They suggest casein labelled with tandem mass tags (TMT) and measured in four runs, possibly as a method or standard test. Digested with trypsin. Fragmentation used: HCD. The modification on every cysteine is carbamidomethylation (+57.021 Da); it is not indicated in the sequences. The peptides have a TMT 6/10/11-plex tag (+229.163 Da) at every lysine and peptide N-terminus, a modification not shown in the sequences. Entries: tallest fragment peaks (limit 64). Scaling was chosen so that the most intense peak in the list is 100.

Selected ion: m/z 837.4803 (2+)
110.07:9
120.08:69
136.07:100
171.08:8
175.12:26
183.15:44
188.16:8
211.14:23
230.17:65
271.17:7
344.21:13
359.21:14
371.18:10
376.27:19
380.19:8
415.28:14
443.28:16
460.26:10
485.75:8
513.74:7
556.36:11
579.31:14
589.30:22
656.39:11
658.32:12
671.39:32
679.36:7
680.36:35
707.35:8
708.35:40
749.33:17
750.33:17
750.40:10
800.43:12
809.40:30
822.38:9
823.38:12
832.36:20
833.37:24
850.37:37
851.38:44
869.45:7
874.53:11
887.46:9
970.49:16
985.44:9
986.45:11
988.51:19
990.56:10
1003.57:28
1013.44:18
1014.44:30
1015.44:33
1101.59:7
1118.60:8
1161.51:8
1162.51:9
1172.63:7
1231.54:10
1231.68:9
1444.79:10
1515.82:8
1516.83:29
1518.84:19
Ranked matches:
* GGVLDESTIATILR (confidence 99%)
Monoisotopic mass: 1672.9562 Da
Precursor error: -6.1 ppm
Bonds covered: 10 of 13
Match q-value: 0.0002
Order taken from the database: G1-G2, T11-L13
Peaks accounted for:
m/z 175.12: y1
m/z 874.53: y8
m/z 1003.57: y9
m/z 1118.60: y10
m/z 1231.68: y11
m/z 344.21: b2
m/z 443.28: b3
m/z 556.36: b4
m/z 671.39: b5
m/z 800.43: b6
m/z 887.46: b7
m/z 988.51: b8
m/z 1101.59: b9
m/z 1172.63: b10
m/z 271.17: y2-NH3
m/z 869.45: b7-H2O
m/z 970.49: b8-H2O
m/z 415.28: a3
m/z 230.17: cleaved tag